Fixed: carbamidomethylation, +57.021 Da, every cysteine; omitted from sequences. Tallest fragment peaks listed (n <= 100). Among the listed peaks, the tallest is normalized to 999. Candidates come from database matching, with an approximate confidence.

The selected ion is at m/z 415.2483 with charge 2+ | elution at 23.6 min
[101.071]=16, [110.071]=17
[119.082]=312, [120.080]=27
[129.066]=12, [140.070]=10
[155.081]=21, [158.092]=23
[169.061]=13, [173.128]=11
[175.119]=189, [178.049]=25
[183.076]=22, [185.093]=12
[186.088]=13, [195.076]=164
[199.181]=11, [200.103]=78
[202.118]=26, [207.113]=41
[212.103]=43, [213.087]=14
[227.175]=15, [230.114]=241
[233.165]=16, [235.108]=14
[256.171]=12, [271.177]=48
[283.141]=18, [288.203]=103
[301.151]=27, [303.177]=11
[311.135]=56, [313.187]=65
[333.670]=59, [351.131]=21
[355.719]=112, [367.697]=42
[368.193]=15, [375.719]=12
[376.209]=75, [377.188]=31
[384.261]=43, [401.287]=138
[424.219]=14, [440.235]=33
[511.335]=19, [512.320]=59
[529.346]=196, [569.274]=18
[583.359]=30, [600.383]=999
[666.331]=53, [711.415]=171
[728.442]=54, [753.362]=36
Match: TQAQLLR [99%]
Mods: none; Chemical formula: C35H64N12O11; Theoretical neutral mass: 828.4818 Da; Error: +0.4 ppm; Bonds covered: 6 of 6; Neutral mass: 828.482 Da; Order not shown by the fragments: none
Assignments:
- 600.383: y5
- 230.114: b2
- 529.346: y4
- 175.119: y1
- 711.415: y6-NH3
- 401.287: y3
- 288.203: y2
- 200.103: QA internal
- 313.187: AQL internal
- 512.320: y4-NH3
- 728.442: y6
- 271.177: y2-NH3
- 384.261: y3-NH3
- 212.103: b2-H2O
- 583.359: y5-NH3
- 301.151: b3
- 202.118: a2
- 158.092: y1-NH3
- 511.335: y4-H2O
- 283.141: b3-H2O
- 101.071: Imm-Q
- 227.175: LL internal
- 213.087: b2-NH3
- 199.181: LL-CO internal

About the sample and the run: Pools of synthetic human tryptic peptides analysed by 1 h LC-MS/MS on an Orbitrap Fusion ETD with multiple fragmentation schemes (three HCD scans, or two ion trap plus two HCD scans). Experimental condition: run type: standard. Fragmentation was done with HCD. The sample consists of synthetic peptides.